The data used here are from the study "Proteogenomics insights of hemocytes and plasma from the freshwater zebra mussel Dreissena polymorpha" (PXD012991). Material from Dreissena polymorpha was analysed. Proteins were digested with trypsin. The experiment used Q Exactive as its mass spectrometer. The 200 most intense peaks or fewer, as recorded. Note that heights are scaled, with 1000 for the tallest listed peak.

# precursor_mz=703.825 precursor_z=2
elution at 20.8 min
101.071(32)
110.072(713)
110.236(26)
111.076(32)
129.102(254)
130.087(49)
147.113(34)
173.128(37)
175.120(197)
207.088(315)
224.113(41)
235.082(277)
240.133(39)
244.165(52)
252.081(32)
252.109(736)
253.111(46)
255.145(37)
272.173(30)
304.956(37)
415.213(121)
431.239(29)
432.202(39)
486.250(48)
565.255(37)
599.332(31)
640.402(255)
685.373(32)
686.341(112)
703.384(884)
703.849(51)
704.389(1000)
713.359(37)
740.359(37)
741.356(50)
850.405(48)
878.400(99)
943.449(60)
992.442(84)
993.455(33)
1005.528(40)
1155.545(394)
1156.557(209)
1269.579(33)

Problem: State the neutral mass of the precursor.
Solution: 1405.635 Da, obtained as 2 × (m/z − 1.00728).

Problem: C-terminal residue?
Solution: Residue: lysine (K).

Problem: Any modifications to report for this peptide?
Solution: No, none to report.

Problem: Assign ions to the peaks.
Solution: 110.072 is imm(H); 111.076 is imm(H) M+1; 129.102 is y(1)-H2O; 130.087 is y(1)-NH3; 147.113 is y(1); 224.113 is a(2); 235.082 is b(2)-NH3; 252.109 is b(2); 253.111 is b(2) M+1; 415.213 is y(3); 486.250 is y(4); 565.255 is b(10)^2+; 599.332 is y(5); 992.442 is b(9); 1155.545 is y(10); 1156.557 is y(10) M+1; 1269.579 is y(11)

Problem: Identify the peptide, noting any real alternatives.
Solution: HNPDTENLAHMK
Reliability: near certain, 99%

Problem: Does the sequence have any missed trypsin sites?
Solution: Missed cleavages: none.